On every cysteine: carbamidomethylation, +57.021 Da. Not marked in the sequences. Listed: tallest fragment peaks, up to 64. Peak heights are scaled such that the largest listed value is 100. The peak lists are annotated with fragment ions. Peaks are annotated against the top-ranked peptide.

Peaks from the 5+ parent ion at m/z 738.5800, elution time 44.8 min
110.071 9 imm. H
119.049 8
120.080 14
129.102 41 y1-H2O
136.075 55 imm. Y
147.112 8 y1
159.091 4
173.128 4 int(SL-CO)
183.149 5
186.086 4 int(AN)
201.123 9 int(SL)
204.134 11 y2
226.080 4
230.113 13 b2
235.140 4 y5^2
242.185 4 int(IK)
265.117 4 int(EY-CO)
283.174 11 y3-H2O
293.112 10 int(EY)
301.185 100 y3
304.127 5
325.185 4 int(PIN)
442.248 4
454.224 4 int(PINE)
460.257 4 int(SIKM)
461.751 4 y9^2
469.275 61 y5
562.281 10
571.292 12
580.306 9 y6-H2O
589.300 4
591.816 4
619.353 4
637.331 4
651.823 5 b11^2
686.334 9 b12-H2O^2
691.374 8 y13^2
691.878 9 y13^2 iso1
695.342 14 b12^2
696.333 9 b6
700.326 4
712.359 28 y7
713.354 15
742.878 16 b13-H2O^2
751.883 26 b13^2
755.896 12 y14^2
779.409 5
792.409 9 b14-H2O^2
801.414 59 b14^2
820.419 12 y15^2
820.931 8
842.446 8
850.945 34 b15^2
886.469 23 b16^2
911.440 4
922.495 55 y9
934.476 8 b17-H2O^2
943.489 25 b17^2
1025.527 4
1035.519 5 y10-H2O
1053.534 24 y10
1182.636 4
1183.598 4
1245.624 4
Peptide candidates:
- TQVHTEYSSLRSIVVANYEESIKMPINEPAPGK at M+1	90%
Theoretical neutral mass: 3686.8614 Da | Intensity explained: 84% | Species: Homo sapiens | Stretches of unproven order: T1-Q2, V3-E6, Y7-R11, S21-K23, P25-I26, N27-E28, P29-A30

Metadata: Species: Homo sapiens. Fragmentation | HCD.